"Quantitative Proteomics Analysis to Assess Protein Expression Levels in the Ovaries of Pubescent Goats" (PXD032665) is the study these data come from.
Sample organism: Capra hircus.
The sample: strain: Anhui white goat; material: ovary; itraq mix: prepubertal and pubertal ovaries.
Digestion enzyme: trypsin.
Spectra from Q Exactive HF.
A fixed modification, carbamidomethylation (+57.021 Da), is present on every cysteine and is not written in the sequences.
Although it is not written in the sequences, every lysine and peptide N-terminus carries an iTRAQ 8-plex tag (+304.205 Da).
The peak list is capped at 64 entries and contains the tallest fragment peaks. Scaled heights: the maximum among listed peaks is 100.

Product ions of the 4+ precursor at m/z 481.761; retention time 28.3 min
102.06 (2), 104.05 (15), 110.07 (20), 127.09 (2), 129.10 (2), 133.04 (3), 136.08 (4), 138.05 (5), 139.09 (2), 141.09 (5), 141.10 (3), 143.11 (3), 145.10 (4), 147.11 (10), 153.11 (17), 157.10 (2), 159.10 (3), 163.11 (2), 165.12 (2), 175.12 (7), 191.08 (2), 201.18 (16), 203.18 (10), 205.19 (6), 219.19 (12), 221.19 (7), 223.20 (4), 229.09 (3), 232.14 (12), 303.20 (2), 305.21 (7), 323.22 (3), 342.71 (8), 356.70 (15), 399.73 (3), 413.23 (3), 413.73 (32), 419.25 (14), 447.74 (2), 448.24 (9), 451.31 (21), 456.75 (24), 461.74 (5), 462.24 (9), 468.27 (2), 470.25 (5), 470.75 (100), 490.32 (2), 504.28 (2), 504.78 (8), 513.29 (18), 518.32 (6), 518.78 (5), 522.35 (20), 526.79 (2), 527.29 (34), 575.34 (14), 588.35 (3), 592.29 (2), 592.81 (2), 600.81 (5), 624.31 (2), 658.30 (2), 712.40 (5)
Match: NVGHNNLMAM[Oxidation]AK
Probability: 55%
Not ruled out: NVGHNNLM[Oxidation]AMAK, probability 40%
Localization is not certain.
Peak labels (top candidate): Imm-M (104.05); Imm-H (110.07); VG-CO internal (129.10); VG internal (157.10); NN internal (229.09); whole tag (305.21); b4++ (356.70); b5++ (413.73); b1 (419.25); y1 (451.31); b6-H2O++ (461.74); b6-NH3++ (462.24); b6++ (470.75); a2 (490.32); b2 (518.32); b7-NH3++ (518.78); y2 (522.35); b7++ (527.29); b3 (575.34); b8++ (592.81); b4 (712.40)